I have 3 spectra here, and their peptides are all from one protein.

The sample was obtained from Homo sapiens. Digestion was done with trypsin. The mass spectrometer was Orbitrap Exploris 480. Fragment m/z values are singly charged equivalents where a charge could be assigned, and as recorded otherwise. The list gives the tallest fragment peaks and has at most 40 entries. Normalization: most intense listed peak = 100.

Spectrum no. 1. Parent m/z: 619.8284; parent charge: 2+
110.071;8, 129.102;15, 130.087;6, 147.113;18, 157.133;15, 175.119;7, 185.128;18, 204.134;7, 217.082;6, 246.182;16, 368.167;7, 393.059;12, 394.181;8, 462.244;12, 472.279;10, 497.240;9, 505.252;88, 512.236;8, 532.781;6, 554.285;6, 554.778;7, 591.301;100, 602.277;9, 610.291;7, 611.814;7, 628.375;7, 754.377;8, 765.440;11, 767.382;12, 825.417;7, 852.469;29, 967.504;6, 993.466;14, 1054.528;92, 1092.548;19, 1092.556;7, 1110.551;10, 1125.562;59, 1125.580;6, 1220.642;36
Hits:
  IASDSHRPEVK, probability 0.99
Interpreted peaks: {"1054.528": "y9", "1125.562": "y10", "852.469": "y7", "1092.548": "b10", "147.113": "y1", "185.128": "b2", "246.182": "y2", "129.102": "y1-H2O", "157.133": "a2", "993.466": "b9", "767.382": "b7", "765.440": "y6", "472.279": "y4", "497.240": "b9 2+", "110.071": "immonium H", "554.778": "y10-NH3 2+", "628.375": "y5", "554.285": "y10-H2O 2+", "967.504": "y8", "130.087": "y1-NH3"}

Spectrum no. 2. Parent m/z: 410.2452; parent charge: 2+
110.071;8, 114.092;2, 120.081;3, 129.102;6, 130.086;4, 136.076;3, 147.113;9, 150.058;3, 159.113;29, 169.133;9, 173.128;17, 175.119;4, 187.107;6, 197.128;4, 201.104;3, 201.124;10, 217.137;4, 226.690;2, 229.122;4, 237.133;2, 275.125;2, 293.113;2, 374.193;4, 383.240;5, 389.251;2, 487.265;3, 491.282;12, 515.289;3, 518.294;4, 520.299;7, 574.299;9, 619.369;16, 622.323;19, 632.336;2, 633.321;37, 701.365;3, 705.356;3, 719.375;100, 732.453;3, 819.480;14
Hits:
  SLVHHVK, probability 0.99
Interpreted peaks: {"173.128": "a2", "619.369": "y5", "819.480": "p", "201.124": "b2", "147.113": "y1", "110.071": "immonium H", "520.299": "y4", "129.102": "y1-H2O", "383.240": "y3", "130.086": "y1-NH3", "374.193": "int VHH", "732.453": "y6"}

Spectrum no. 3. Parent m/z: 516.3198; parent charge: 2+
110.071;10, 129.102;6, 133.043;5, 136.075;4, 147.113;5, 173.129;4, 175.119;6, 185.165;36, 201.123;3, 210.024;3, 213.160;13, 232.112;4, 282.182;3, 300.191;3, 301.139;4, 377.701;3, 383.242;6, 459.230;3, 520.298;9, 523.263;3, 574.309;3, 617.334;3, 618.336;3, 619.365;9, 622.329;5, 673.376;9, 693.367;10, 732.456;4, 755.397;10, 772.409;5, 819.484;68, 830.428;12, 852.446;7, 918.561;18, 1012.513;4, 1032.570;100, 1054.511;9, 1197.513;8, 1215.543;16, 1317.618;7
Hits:
  IVSLVHHVK, probability 0.99
Interpreted peaks: {"819.484": "y7", "185.165": "a2", "918.561": "y8", "213.160": "b2", "110.071": "immonium H", "619.365": "y5", "520.298": "y4", "129.102": "y1-H2O", "383.242": "y3", "147.113": "y1", "173.129": "int SL-CO", "732.456": "y6", "201.123": "int SL", "300.191": "b3", "282.182": "b3-H2O"}

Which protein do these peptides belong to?
Bcl-2-associated transcription factor 1 (BCLAF1, Q9NYF8).

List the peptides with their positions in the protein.
IASDSHRPEVK (538-548), IVSLVHHVK (609-617), SLVHHVK (611-617).

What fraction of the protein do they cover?
20 of 920 residues; coverage 2%.